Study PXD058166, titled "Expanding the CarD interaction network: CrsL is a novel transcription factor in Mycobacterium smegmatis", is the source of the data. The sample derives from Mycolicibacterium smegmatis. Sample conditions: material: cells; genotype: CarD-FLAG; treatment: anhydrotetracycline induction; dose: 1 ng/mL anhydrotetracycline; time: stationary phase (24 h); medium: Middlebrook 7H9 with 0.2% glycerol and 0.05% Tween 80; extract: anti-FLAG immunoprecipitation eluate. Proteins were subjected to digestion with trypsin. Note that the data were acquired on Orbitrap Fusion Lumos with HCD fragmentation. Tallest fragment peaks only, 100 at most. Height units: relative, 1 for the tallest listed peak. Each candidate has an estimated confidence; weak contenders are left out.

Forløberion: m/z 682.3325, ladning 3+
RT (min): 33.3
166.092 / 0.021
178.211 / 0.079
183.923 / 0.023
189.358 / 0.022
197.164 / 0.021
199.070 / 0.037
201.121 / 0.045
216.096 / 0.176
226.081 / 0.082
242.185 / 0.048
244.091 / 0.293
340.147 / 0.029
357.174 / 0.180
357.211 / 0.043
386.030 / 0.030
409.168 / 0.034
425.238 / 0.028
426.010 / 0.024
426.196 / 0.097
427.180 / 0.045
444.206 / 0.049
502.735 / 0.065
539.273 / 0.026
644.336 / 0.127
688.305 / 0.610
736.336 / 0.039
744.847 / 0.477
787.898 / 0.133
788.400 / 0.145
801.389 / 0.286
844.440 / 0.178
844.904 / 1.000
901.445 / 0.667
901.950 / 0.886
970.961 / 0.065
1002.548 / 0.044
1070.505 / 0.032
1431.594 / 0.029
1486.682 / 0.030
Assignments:
502.735: y8++
688.305: y12++
744.847: y13++
801.389: y14++
844.904: y15++
901.445: y16++
244.091: b2
357.174: b3
444.206: b4
736.336: y13-NH3++
226.081: b2-H2O
340.147: b3-NH3
426.196: b4-H2O
427.180: b4-NH3
539.273: b5-H2O
216.096: a2
201.121: int LS
901.950: y16++ M+1
Sequence: NELSLIGANENRDNLGC[+57.0215]R, probable, 90%
Modifications: carbamidomethylation on C17 | Elemental formula: C81H137N29O31S | Share of listed intensity explained: 81% | Bond coverage: 6 of 17 | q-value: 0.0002 | Protein match: Serine/threonine protein phosphatase PstP (MSMEG_0033, A0QNG5) | Neutral mass: 2043.976 Da | Residues whose order the peaks leave open: N1-E2, G7-E10, N11-R18